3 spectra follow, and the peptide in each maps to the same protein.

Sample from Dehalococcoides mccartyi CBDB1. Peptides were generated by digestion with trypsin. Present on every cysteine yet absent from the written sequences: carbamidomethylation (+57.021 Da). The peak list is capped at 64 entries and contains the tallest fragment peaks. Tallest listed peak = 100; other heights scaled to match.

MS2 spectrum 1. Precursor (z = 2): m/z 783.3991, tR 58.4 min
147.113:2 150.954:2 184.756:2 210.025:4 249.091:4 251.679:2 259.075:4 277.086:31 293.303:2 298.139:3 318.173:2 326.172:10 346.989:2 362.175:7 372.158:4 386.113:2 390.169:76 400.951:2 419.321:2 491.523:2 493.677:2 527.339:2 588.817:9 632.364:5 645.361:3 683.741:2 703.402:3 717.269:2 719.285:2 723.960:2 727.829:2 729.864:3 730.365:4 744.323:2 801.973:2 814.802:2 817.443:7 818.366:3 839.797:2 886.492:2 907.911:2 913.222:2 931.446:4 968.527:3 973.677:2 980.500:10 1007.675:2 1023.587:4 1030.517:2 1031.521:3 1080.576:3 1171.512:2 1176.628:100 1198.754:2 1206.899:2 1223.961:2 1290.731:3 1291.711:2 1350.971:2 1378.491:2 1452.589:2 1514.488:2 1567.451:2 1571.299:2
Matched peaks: y1+ +K at 147.113, y6+ at 632.364, y7+ +A at 703.402, y8+ +N at 817.443, y9+ +Y at 980.500, y11+ +PV at 1176.628, y11++ at 588.817, y12++ +I at 645.361, b2+ +M[Oxidation]E at 277.086, b3+ +I at 390.169, b2-H2O+ at 259.075, b3-CH4SO+ at 326.172, b3-H2O+ at 372.158, a2+ at 249.091, a3+ at 362.175
Candidates, best first:
* M[Oxidation]EIPVYNASGEIVK	confident, 99%

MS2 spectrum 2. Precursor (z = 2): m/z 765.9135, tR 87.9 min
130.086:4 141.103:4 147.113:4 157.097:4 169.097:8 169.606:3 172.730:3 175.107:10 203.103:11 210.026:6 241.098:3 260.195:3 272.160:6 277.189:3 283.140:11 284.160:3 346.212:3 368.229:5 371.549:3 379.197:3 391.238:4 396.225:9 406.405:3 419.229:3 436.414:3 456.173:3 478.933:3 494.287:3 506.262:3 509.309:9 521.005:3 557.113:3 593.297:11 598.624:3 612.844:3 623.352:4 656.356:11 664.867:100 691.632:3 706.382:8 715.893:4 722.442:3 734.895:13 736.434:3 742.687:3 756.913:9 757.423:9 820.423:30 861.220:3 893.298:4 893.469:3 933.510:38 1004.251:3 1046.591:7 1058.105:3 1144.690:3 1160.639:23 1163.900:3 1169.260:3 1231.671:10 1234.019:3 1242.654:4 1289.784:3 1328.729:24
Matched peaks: y1+ +K at 147.113, y2+ +L at 260.195, y3+ +M at 391.238, y4+ +D at 506.262, y5+ +S at 593.297, y6+ +I at 706.382, y7+ +N at 820.423, y8+ +L at 933.510, y9+ +L at 1046.591, y10+ +N at 1160.639, y11+ +A at 1231.671, y12+ +P at 1328.729, y12++ at 664.867, b2+ +TT at 203.103, y1-NH3+ at 130.086, y12-NH3++ at 656.356, a2+ at 175.107, a3+ at 272.160, prec-H2O++ at 756.913, PA-CO internal at 141.103, PA internal at 169.097, PAN internal at 283.140, PANL internal at 396.225, PANLL internal at 509.309, PANLLN internal at 623.352
Candidates, best first:
* TTPANLLNISDMLK	confident, 99%

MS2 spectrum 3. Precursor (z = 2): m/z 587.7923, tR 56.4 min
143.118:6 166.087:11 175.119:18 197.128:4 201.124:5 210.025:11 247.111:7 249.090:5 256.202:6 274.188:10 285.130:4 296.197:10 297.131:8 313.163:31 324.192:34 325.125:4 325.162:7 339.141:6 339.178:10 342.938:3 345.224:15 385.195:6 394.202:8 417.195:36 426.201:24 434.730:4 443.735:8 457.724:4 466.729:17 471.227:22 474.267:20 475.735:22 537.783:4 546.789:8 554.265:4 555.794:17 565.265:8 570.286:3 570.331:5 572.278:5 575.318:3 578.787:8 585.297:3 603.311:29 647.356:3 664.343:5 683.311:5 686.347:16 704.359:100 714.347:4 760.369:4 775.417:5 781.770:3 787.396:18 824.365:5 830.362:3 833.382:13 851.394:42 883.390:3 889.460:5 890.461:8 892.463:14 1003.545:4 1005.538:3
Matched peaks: y1+ +R at 175.119, y2+ +V at 274.188, y3+ +A at 345.224, y4+ +E at 474.267, y5+ +E at 603.311, y6+ +T at 704.359, y7+ +M[Oxidation] at 851.394, y7++ at 426.201, y8++ +V at 475.735, b3+ +[Gln->pyro-Glu]-QLV at 324.192, b4+ +M[Oxidation] at 471.227, b5+ +T at 572.278, b7+ +EE at 830.362, y5-H2O+ at 585.297, y6-H2O+ at 686.347, y7-CH4SO+ at 787.396, y7-H2O+ at 833.382, y7-CH4SO++ at 394.202, y7-H2O++ at 417.195, y8-CH4SO++ at 443.735, y8-H2O++ at 466.729, b5-H2O+ at 554.265, b6-H2O+ at 683.311, b8-H2O+ at 883.390, a2+ at 197.128, a3+ at 296.197, prec-CH4SO++ at 555.794, prec-H2O++ at 578.787, VM[Oxidation] internal at 247.111, M[Oxidation]T internal at 249.090
Candidates, best first:
* [Gln->pyro-Glu]-QLVM[Oxidation]TEEAVR	confident, 99%

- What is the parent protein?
  Large ribosomal subunit protein uL4 (rplD, Q3ZZM3).

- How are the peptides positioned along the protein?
  MEIPVYNASGEIVK (1-14), TTPANLLNISDMLK (174-187), QLVMTEEAVR (190-199).

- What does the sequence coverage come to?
  Together they cover 38 out of 210 residues (18%).